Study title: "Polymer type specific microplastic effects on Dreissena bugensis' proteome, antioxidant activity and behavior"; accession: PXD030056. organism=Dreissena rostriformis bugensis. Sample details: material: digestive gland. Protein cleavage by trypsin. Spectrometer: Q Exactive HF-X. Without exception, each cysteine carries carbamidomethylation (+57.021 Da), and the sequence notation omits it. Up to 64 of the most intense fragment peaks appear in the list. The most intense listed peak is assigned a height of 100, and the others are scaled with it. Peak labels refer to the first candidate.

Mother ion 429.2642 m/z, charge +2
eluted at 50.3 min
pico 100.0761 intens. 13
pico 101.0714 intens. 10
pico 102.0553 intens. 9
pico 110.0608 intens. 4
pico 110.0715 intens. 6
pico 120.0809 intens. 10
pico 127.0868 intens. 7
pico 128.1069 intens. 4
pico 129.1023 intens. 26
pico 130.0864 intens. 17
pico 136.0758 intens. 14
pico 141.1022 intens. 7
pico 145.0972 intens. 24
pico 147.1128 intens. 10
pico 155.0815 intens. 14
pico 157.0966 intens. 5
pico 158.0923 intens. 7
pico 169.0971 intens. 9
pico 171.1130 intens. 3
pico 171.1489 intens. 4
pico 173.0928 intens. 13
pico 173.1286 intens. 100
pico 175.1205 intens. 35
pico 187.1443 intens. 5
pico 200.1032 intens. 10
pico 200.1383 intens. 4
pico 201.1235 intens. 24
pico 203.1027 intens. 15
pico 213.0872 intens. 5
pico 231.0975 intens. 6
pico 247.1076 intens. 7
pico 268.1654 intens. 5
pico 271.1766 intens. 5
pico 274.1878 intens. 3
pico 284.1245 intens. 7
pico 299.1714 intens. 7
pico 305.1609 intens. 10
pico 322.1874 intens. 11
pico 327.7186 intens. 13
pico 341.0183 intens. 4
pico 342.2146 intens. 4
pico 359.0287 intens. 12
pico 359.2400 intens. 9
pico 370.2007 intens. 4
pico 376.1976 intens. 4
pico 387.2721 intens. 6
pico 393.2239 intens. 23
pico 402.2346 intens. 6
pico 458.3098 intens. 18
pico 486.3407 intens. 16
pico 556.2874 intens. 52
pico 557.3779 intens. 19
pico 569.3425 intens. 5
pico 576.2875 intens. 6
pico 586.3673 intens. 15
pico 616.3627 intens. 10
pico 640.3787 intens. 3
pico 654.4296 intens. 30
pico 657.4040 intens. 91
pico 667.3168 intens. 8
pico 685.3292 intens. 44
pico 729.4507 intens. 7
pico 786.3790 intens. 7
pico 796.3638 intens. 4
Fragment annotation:
- y1 +R, 175.1205
- y3 +AL, 359.2400
- y4 +V, 458.3098
- y5 +Q, 586.3673
- y6 +A, 657.4040
- b2 +TV, 201.1235
- y1-NH3, 158.0923
- y2-NH3, 271.1766
- y3-NH3, 342.2146
- y5-NH3, 569.3425
- y6-NH3, 640.3787
- a2, 173.1286
- int. VAQ, 299.1714
- imm(Q), 101.0714
Candidates, best first:
1) TVAQVALR, very strong, 99%
Modifications: none | Chemical formula: C37H68N12O11 | Explained intensity: 37% | Bond coverage: 5 of 7 | Neutral mass: 856.514 Da | Order not shown by the fragments: T1-V2, A6-L7